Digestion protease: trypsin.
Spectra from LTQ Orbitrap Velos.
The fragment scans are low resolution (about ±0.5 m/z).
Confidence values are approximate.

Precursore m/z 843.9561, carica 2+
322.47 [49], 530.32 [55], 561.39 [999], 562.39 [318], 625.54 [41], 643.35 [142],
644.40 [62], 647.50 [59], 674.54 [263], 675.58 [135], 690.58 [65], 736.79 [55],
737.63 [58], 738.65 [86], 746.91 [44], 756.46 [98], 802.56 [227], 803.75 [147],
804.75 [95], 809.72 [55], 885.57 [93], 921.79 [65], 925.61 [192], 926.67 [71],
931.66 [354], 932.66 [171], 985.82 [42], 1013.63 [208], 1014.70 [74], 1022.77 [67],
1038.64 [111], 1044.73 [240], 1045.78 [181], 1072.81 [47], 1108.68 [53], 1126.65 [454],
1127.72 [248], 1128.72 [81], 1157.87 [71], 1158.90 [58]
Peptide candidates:
- IAESEIIEQLPAAFR | 99%
Chemical formula: C76H123N19O24 | Bond coverage: 7 of 14 | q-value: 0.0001 | Neutral mass: 1685.898 Da
Assignments: y(2) at 322.47; b(5) at 530.32; y(5) at 561.39; y(5) 13C at 562.39; b(6)-H2O at 625.54; b(6) at 643.35; b(6) 13C at 644.40; y(6) at 674.54; y(6) 13C at 675.58; b(7)-H2O at 738.65; b(7) at 756.46; y(7) at 802.56; y(7) 13C at 803.75; b(8) at 885.57; y(8) at 931.66; y(8) 13C at 932.66; b(9) at 1013.63; b(9) 13C at 1014.70; y(9) at 1044.73; y(9) 13C at 1045.78; b(10)-H2O at 1108.68; b(10) at 1126.65; b(10) 13C at 1127.72; y(10) at 1157.87; y(10) 13C at 1158.90